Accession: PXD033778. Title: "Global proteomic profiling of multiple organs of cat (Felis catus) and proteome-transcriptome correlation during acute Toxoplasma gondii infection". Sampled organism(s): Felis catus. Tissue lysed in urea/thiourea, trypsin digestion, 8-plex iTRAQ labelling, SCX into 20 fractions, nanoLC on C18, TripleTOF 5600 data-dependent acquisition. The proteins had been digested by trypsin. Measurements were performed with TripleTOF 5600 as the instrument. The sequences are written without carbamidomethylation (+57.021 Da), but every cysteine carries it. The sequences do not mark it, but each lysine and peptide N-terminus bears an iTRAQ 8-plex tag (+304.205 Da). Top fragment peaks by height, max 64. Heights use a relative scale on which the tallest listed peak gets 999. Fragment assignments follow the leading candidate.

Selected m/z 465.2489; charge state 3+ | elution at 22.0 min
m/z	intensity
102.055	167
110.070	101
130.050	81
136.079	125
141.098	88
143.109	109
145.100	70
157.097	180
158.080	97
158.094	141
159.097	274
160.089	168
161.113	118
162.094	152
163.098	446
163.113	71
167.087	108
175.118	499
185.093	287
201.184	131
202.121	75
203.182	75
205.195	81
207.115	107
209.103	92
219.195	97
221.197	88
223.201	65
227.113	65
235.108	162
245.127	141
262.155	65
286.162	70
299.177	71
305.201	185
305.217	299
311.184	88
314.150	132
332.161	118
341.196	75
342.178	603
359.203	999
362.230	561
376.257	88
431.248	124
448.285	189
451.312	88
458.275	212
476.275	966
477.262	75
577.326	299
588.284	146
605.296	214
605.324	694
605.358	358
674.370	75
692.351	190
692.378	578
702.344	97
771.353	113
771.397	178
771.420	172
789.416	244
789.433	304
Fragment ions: 175.118 [y1 +R] | 262.155 [y2 +S] | 359.203 [y3 +P] | 458.275 [y4 +V] | 692.378 [y6 +SF] | 789.433 [y7 +P] | 362.230 [b1 +G] | 476.275 [b2 +N] | 605.324 [b3 +E] | 789.416 [b5 +PS] | 158.094 [y1-NH3] | 245.127 [y2-NH3] | 341.196 [y3-H2O] | 342.178 [y3-NH3] | 674.370 [y6-H2O] | 771.420 [y7-H2O] | 588.284 [b3-NH3] | 771.397 [b5-H2O] | 448.285 [a2] | 577.326 [a3] | 157.097 [int(PS-CO)] | 185.093 [int(PS)] | 207.115 [int(SF-CO)] | 235.108 [int(SF)] | 314.150 [int(PSF-H2O)] | 332.161 [int(PSF)] | 102.055 [imm(E)] | 305.217 [whole tag]
Suggested sequence: GNEPSFVPSR (almost certain)
Chemical formula: C54[13C]7H96N17[15N]O19
Error: -4.0 ppm
Share of listed intensity explained: 65%
Cleavages seen: 9 of 9
Source protein: Myosin heavy chain 11 (MYH11, A0ABI7XLU1)
Organism: Felis catus
Residues whose order the peaks leave open: none